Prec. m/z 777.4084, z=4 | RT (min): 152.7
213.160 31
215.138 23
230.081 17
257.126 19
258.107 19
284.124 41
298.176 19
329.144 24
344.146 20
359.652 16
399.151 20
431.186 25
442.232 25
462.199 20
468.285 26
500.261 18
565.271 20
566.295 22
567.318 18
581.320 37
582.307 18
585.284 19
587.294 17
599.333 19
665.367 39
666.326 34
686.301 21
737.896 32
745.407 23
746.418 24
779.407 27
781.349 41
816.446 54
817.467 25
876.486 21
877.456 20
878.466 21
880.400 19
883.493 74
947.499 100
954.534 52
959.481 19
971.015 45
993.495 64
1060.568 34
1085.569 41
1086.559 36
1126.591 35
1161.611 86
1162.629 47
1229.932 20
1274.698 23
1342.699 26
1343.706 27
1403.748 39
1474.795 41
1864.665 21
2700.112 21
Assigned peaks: [(745.407, "y6"), (816.446, "y7"), (947.499, "y8"), (1060.568, "y9"), (1161.611, "y10"), (581.320, "y10(2+)"), (1274.698, "y11"), (1403.748, "y12"), (1474.795, "y13"), (737.896, "y13(2+)"), (213.160, "b2"), (566.295, "b5"), (665.367, "b6"), (779.407, "b7"), (878.466, "b8"), (993.495, "b9"), (587.294, "b11-18(2+)"), (329.144, "internal-NVD")]
Sequences that fit: {"LVDTHVNVDPTAEQLAEITIMAAEELKR": "99%"}
PTMs: none | Calculated monoisotopic mass: 3105.6016 Da | Mass error: +0.9 ppm | Bond coverage: 14 of 27 | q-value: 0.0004 | Protein match: Fused malic enzyme oxidoreductase phosphotransacetylase (maeB1, Q1LIV8) | Neutral mass: 3105.604 Da | Order not fixed by the main ion series: L1-V2, D3-H5, P10-L15, A23-R28

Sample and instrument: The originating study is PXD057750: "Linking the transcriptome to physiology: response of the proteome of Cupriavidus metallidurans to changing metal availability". organism=Cupriavidus metallidurans CH34. enzyme=trypsin. Instrument: Orbitrap Exploris 480, HCD.